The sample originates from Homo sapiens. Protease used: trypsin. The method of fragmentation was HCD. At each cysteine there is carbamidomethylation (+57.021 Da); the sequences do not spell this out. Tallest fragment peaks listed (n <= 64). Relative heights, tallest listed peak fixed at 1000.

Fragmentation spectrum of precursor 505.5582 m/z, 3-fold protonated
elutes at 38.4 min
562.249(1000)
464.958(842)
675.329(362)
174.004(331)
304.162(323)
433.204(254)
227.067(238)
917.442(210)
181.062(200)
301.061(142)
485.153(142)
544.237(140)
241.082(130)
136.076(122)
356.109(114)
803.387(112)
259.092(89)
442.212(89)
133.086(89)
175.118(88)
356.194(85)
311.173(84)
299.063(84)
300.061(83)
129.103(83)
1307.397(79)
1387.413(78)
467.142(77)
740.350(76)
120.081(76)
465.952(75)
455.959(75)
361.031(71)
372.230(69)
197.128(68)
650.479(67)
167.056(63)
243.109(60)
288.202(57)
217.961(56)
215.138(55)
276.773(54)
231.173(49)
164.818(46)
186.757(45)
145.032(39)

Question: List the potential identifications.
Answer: [Gln->pyro-Glu]-QDEEINQIEEER
How sure: high

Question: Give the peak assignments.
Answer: {"175.118": "y1", "304.162": "y2", "433.204": "y3", "562.249": "y4", "675.329": "y5", "803.387": "y6", "917.442": "y7", "227.067": "b2", "356.109": "b3", "485.153": "b4", "544.237": "y4-H2O", "467.142": "b4-H2O", "241.082": "EE-H2O internal", "243.109": "NQ internal", "259.092": "EE internal", "356.194": "INQ internal"}

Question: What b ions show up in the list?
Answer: b2, b3 and b4.

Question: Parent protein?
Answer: SH2 domain-containing protein 4A (SH2D4A, Q9H788), residues 207 to 218.

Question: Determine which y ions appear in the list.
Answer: y1, y2, y3, y4, y5, y6 and y7.

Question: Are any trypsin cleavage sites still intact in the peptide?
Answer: The peptide contains none.